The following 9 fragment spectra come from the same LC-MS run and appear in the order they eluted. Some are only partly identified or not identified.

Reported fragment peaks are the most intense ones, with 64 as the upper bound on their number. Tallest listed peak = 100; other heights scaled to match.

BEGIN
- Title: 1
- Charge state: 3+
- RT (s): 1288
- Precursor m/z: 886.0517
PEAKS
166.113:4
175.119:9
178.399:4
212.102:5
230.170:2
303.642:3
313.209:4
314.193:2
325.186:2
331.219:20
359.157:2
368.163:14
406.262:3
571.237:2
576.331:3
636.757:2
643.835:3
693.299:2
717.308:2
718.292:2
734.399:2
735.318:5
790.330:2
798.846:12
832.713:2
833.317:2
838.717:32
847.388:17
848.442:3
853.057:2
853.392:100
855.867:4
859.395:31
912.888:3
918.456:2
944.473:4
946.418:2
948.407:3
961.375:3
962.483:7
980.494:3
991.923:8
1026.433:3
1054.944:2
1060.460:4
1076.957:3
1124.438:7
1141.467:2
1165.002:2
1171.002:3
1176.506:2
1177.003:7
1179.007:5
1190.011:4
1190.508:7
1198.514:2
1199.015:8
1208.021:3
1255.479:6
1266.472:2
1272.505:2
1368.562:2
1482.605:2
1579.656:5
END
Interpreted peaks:
y_1 +R: 175.12
y_2 +R: 331.22
y_2++: 166.11
y_4++ +C[+57.0215]D: 303.64
y_5 +E: 735.32
y_5++: 368.16
y_8 +YQD: 1141.47
y_8++: 571.24
y_9 +M: 1272.51
y_9++: 636.76
y_10++ +L: 693.30
y_12++ +PN: 798.85
y_13++ +N: 855.87
y_14++ +N: 912.89
y_15++ +A: 948.41
y_16++ +S: 991.92
b_1 +[+304.2071]-T: 406.26
b_6: 946.42
b_7 +N: 1060.46
y_2-H2O: 313.21
y_2-NH3: 314.19
y_5-H2O: 717.31
y_5-NH3: 718.29
y_5-H2O++: 359.16
y_6-NH3: 833.32
y_7-NH3: 961.38
y_8-NH3: 1124.44
y_9-NH3: 1255.48
y_10-NH3: 1368.56
y_11-NH3: 1482.61
y_12-NH3: 1579.66
y_12-NH3++: 790.33
y_17-H3PO4++: 1026.43
y_18-H3PO4++: 1076.96
b_3-H3PO4: 576.33
b_5-H3PO4: 734.40
b_6-H3PO4: 848.44
b_7-H3PO4: 962.48
precursor-H3PO4+++: 853.39
int NP: 212.10
int PNL: 325.19
Best match: [+304.2071]-TTS[+79.9663]SANNPNLMYQDEC[+57.0215]DRR (85%); alternatively [+304.2071]-TT[+79.9663]SSANNPNLMYQDEC[+57.0215]DRR (5%); alternatively [+304.2071]-TTSS[+79.9663]ANNPNLMYQDEC[+57.0215]DRR (5%)

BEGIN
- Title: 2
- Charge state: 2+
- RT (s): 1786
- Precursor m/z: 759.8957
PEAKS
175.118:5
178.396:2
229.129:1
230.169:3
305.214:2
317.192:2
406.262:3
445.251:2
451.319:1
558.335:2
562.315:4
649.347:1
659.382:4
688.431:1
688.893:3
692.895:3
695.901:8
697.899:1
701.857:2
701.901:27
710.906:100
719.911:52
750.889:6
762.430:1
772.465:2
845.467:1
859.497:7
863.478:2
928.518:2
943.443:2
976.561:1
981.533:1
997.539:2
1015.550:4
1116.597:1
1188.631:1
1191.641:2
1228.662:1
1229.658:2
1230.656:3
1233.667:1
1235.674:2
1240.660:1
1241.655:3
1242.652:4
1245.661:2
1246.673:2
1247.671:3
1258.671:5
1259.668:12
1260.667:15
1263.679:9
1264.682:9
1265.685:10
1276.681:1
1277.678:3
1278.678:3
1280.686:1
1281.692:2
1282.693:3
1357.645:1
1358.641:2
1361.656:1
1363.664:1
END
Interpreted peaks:
y_1 +R: 175.12
y_3 +AA: 317.19
y_4 +Q: 445.25
y_5 +L: 558.34
y_6 +T: 659.38
y_7 +I: 772.47
y_8 +S: 859.50
b_1 +[+304.2071]-T: 406.26
y_2-NH3: 229.13
y_9-H3PO4: 928.52
y_10-H3PO4: 1015.55
b_3-H3PO4: 562.32
b_4-H3PO4: 649.35
b_5-H3PO4: 762.43
b_6-H3PO4: 863.48
b_6-H2O: 943.44
b_7-H3PO4: 976.56
precursor-H3PO4++: 710.91
precursor-H2O++: 750.89
cleaved tag: 305.21
Best match: [+304.2071]-TSS[+79.9663]SITLQAAR (80%); alternatively [+304.2071]-TS[+79.9663]SSITLQAAR (20%)

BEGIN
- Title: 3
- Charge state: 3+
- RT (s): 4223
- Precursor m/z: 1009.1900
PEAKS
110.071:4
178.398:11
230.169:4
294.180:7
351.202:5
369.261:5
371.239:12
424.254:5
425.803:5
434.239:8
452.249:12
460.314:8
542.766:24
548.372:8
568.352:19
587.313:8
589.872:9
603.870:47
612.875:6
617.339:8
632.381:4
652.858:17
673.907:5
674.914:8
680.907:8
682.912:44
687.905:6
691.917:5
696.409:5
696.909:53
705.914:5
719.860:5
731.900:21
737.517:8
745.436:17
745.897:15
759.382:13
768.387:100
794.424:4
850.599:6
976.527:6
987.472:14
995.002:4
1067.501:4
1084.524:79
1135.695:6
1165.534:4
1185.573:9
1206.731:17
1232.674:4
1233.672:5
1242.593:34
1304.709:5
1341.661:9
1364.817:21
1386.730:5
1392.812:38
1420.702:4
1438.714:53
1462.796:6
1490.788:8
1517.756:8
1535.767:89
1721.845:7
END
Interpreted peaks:
y_3 +PVR: 371.24
y_5 +SE: 587.31
y_9: 987.47
y_10 +P: 1084.52
y_10++: 542.77
y_11 +T: 1185.57
y_12 +G: 1242.59
y_13 +V: 1341.66
y_14 +P: 1438.71
y_14++: 719.86
y_15 +P: 1535.77
y_15++: 768.39
y_16 +W: 1721.85
b_1 +[+304.2071]-K[+304.2071]: 737.52
b_1++: 369.26
b_2 +I: 850.60
b_2++: 425.80
b_5 +S[+79.9663]SE: 1233.67
b_5++: 617.34
b_6 +A: 1304.71
b_6++: 652.86
b_7 +W: 1490.79
b_7++: 745.90
b_8++ +P: 794.42
y_10-NH3: 1067.50
y_14-H2O: 1420.70
y_15-H2O: 1517.76
y_15-H2O++: 759.38
b_3-H3PO4++: 460.31
b_5-H3PO4: 1135.70
b_5-H3PO4++: 568.35
b_6-H3PO4: 1206.73
b_6-H3PO4++: 603.87
b_7-H3PO4: 1392.81
b_7-H3PO4++: 696.91
b_8-H3PO4++: 745.44
a_7: 1462.80
precursor-H3PO4+++: 976.53
int PPV: 294.18
int PPVG: 351.20
int PPVGT: 452.25
Best match: [+304.2071]-K[+304.2071]IS[+79.9663]SEAWPPVGTPPSSESEPVR (95%)

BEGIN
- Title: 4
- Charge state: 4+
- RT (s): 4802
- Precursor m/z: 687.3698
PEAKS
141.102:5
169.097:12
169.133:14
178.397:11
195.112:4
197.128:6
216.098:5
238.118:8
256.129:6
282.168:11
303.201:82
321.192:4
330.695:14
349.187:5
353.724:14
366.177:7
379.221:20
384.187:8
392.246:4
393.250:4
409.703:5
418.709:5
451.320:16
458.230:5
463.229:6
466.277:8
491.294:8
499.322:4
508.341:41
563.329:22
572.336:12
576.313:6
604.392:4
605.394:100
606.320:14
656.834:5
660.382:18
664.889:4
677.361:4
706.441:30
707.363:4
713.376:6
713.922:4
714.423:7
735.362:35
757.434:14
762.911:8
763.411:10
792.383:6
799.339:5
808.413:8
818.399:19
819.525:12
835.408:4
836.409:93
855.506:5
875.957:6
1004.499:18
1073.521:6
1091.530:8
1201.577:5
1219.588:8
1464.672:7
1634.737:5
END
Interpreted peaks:
y_4: 466.28
y_5 +P: 563.33
y_5++: 282.17
y_6 +P: 660.38
y_6++: 330.70
y_7 +P: 757.43
y_7++: 379.22
b_1 +[+304.2071]-S: 392.25
b_9++: 656.83
b_10++ +L: 713.38
b_11++ +V: 762.91
b_13++ +PE: 875.96
b_3-H3PO4: 572.34
b_11-H3PO4++: 713.92
b_11-H3PO4++ M+1: 714.42
b_11++ M+1: 763.41
Best match: [+304.2071]-SPT[+79.9663]PPPTLHLVPEPAAPPPPPPR (90%)

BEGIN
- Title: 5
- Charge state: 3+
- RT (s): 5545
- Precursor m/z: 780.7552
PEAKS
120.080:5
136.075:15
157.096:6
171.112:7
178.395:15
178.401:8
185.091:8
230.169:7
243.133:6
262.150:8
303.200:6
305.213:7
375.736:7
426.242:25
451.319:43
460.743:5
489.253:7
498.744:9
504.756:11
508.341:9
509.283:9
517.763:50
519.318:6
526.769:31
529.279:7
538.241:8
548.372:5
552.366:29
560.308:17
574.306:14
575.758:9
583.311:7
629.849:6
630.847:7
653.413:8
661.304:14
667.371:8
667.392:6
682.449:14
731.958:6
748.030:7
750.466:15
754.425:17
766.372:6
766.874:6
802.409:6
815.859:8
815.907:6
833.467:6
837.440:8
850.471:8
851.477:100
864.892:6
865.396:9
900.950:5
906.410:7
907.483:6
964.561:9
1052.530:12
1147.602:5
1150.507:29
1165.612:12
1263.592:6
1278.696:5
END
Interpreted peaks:
y_1 +K[+304.2071]: 451.32
y_2 +T: 552.37
y_3 +D: 667.39
y_4 +S: 754.43
y_5 +P: 851.48
y_5++: 426.24
y_6 +L: 964.56
y_13++: 837.44
b_3 +[+304.2071]-TFN: 667.37
b_8: 1150.51
b_9 +L: 1263.59
y_5-H2O: 833.47
b_8-H3PO4: 1052.53
b_9-H3PO4: 1165.61
b_10-H3PO4: 1278.70
int PS-CO: 157.10
int GL: 171.11
int PS: 185.09
imm(F): 120.08
cleaved tag: 305.21
Best match: [+304.2071]-TFNTS[+79.9663]TGGLLLPSDTK[+304.2071] (45%); alternatively [+304.2071]-TFNT[+79.9663]STGGLLLPSDTK[+304.2071] (30%); alternatively [+304.2071]-TFNTST[+79.9663]GGLLLPSDTK[+304.2071] (10%)

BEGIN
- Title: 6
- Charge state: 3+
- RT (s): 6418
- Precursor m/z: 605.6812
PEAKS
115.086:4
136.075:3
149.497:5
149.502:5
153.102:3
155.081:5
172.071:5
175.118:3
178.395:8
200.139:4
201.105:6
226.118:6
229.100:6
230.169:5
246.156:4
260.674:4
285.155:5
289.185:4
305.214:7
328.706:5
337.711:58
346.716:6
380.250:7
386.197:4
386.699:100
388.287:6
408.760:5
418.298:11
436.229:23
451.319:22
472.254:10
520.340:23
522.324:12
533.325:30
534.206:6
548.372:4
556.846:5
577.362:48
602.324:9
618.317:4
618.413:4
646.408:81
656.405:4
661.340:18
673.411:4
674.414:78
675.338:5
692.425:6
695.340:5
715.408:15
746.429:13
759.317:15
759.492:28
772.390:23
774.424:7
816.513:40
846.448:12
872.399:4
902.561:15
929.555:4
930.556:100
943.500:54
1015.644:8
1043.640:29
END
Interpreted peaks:
y_1 +K[+304.2071]: 451.32
y_2 +S[+79.9663]: 618.32
y_3 +G: 675.34
y_4 +P: 772.39
y_4++: 386.70
b_1 +[+304.2071]-L: 418.30
b_2 +D: 533.33
b_3 +L: 646.41
b_4 +L: 759.49
b_5 +G: 816.51
b_6 +N: 930.56
b_7 +L: 1043.64
y_2-H3PO4: 520.34
y_2-H3PO4++: 260.67
y_3-H3PO4: 577.36
y_3-H3PO4++: 289.19
y_4-H3PO4: 674.41
y_4-H3PO4++: 337.71
a_3: 618.41
a_6: 902.56
a_7: 1015.64
int PG: 155.08
int GN: 172.07
int LGN: 285.16
cleaved tag: 305.21
Best match: [+304.2071]-LDLLGNLPGS[+79.9663]K[+304.2071] (99%)

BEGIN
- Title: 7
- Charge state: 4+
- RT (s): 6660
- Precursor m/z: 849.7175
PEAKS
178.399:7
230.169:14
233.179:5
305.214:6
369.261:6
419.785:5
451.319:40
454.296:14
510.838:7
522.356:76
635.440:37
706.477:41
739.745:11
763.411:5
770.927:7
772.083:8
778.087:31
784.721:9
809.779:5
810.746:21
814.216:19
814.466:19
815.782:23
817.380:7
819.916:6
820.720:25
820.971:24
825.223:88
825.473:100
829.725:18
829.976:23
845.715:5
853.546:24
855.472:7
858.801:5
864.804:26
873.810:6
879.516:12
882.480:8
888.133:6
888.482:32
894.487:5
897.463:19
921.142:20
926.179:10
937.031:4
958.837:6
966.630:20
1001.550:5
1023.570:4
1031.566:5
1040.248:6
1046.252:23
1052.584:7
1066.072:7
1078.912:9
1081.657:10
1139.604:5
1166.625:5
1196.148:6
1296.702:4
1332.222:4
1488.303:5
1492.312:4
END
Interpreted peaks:
y_1 +K[+304.2071]: 451.32
y_2 +A: 522.36
y_3 +I: 635.44
y_4 +A: 706.48
y_5 +F: 853.55
y_6 +L: 966.63
y_7 +D: 1081.66
y_10++ +K[+304.2071]ED: 879.52
y_11++ +D: 937.03
y_12++ +E: 1001.55
y_13++ +E: 1066.07
y_14++ +F: 1139.60
y_15++ +L: 1196.15
b_1++ +[+304.2071]-K[+304.2071]: 369.26
b_2++ +T: 419.79
b_8++: 819.92
b_12+++: 810.75
b_14+++ +LF: 897.46
b_15+++ +A: 921.14
b_16+++ +I: 958.84
b_3-H3PO4++: 454.30
b_4-H3PO4++: 510.84
b_8-H3PO4++: 770.93
b_12-H3PO4++: 1166.63
b_14-H3PO4++: 1296.70
b_15-H3PO4++: 1332.22
precursor-H3PO4++++: 825.22
cleaved tag: 305.21
precursor-H3PO4++++ M+1: 825.47
Best match: [+304.2071]-K[+304.2071]TS[+79.9663]LFEEDK[+304.2071]EDDLFAIAK[+304.2071] (95%)

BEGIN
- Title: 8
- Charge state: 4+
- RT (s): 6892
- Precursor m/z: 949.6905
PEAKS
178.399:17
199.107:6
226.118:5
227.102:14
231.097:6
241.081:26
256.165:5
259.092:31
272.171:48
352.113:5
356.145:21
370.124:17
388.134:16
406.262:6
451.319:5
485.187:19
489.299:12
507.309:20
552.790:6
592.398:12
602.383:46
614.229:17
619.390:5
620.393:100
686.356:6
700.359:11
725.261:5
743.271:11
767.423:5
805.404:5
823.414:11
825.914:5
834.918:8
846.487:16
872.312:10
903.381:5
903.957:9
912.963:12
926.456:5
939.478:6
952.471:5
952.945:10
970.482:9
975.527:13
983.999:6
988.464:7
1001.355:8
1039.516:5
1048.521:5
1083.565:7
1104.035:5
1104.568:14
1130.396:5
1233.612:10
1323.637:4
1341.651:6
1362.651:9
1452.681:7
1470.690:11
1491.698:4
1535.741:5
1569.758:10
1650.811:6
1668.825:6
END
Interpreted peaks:
y_2 +PR: 272.17
y_7: 903.38
y_16++: 952.95
y_17++ +A: 988.46
b_1 +[+304.2071]-T: 406.26
b_2 +T: 507.31
b_3 +I: 620.39
b_5 +PE: 846.49
b_6 +E: 975.53
b_7 +E: 1104.57
b_8 +E: 1233.61
b_9 +E: 1362.65
b_10 +E: 1491.70
y_7-H3PO4: 805.40
y_8-H3PO4: 952.47
y_11-H3PO4: 1323.64
y_12-H3PO4: 1452.68
y_14-H3PO4: 1650.81
y_14-H3PO4++: 825.91
y_16-H3PO4++: 903.96
y_17-H3PO4++: 939.48
y_19-H3PO4++: 1039.52
y_20-H3PO4++: 1104.04
b_2-H2O: 489.30
b_3-H2O: 602.38
a_3: 592.40
int PE-CO: 199.11
int PE: 227.10
int EE-CO: 231.10
int EE-H2O: 241.08
int GVV: 256.17
int EE: 259.09
int PEE: 356.15
int EEE-H2O: 370.12
int EEE: 388.13
int PEEE: 485.19
int PEEEE: 614.23
int PEEEEE: 743.27
Best match: [+304.2071]-TTIPEEEEEEEEAAGVVVEEELFHQQGT[+79.9663]PR (99%)

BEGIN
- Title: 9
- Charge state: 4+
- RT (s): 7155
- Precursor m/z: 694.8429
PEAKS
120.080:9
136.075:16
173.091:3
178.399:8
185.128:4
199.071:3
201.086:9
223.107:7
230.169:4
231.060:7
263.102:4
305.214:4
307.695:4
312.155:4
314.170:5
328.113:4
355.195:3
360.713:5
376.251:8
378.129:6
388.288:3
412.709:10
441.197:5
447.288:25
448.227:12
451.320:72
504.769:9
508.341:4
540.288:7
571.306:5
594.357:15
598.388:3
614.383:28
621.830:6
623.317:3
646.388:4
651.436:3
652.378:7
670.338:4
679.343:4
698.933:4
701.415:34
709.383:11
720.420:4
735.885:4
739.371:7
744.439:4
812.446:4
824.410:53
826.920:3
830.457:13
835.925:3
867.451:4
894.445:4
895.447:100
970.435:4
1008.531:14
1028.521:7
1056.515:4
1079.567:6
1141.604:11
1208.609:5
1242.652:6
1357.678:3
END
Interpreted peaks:
y_1 +K[+304.2071]: 451.32
y_2 +Y: 614.38
y_2++: 307.70
y_3 +S: 701.42
y_4 +E: 830.46
b_1 +[+304.2071]-A: 376.25
b_2 +A: 447.29
b_3 +F: 594.36
b_4 +D: 709.38
b_5 +D: 824.41
b_6 +A: 895.45
b_7 +I: 1008.53
b_8 +A: 1079.57
b_9 +E: 1208.61
y_4-H2O: 812.45
y_6-H3PO4: 1028.52
y_7-H3PO4: 1141.60
y_7-H3PO4++: 571.31
y_8-H3PO4: 1242.65
y_8-H3PO4++: 621.83
y_9-H3PO4: 1357.68
y_9-H3PO4++: 679.34
y_10-H3PO4++: 735.89
y_12-H3PO4++: 835.93
a_6: 867.45
int AE-CO: 173.09
int AI: 185.13
int AE: 201.09
int DD: 231.06
int FD: 263.10
int IAE: 314.17
int FDD: 378.13
imm(F): 120.08
imm(Y): 136.08
cleaved tag: 305.21
Best match: [+304.2071]-AAFDDAIAELDTLS[+79.9663]EESYK[+304.2071] (98%)

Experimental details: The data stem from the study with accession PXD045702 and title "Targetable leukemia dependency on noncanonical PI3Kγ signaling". Species of origin: Homo sapiens. The study examines the dependency of acute leukemia cells on noncanonical PI3Kγ signaling, including PAK1 as a substrate, and the effects of the PI3Kγ inhibitor eganelisib. These runs are two injections of one TMTpro-18plex multiplexed phosphopeptide-enriched sample, so the conditions are mixed within each run. The peptides come from proteins digested with trypsin. Setup: Orbitrap Fusion Lumos, HCD.